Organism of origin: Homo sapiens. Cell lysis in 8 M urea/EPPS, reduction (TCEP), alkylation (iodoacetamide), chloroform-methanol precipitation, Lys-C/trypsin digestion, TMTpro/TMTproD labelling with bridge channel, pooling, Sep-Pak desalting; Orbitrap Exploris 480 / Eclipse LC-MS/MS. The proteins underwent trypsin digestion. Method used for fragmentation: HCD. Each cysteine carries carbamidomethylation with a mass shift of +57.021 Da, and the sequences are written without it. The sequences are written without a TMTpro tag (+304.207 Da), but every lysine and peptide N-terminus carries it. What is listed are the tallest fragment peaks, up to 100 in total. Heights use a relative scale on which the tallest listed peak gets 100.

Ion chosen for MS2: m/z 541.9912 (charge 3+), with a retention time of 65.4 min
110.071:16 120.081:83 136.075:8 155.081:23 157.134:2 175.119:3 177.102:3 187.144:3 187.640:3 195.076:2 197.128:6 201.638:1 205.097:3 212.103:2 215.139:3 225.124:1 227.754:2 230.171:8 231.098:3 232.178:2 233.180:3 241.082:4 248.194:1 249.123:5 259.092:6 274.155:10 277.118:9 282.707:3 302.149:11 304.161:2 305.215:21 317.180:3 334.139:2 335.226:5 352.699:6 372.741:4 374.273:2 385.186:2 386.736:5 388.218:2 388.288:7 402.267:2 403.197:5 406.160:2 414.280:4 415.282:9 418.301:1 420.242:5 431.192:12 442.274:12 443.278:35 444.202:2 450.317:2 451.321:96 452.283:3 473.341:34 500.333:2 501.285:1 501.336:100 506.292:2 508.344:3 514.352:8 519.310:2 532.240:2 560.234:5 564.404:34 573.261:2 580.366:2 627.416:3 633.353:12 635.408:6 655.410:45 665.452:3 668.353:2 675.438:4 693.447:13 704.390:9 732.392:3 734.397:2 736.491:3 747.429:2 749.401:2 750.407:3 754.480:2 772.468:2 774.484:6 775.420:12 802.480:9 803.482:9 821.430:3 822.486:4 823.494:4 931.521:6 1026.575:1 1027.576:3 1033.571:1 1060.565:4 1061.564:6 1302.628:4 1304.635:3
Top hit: PVPGFEELK [99%]
Mods: only the fixed ones
Molecular formula: C64[13C]14H124N12[15N]4O20
Calculated monoisotopic mass: 1622.9529 Da
Intensity explained: 66%
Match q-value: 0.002
Source protein: Protein farnesyltransferase subunit beta (FNTB, P49356)
Species: Homo sapiens
Observed mass: 1622.952 Da
Annotated peaks: 120.081: immonium F | 155.081: internal PG | 177.102: internal GF-CO | 197.128: internal VP | 205.097: internal GF | 231.098: internal EE-CO | 241.082: internal EE-H2O | 249.123: internal FE-CO | 259.092: internal EE | 277.118: internal FE | 282.707: y2++ | 302.149: internal PGF | 305.215: tag ion | 334.139: internal GFE | 374.273: a1+ | 402.267: b1+ | 406.160: internal FEE | 431.192: internal PGFE | 451.321: y1+ | 473.341: a2+ | 501.336: b2+ | 560.234: internal PGFEE | 564.404: y2+ | 627.416: a4+ | 655.410: b4+ | 675.438: y3-H2O+ | 693.447: y3+ | 774.484: a5+ | 802.480: b5+ | 803.482: b5+ iso1 | 822.486: y4+ | 823.494: y4+ iso1 | 931.521: b6+ | 1026.575: y6+ | 1060.565: b7+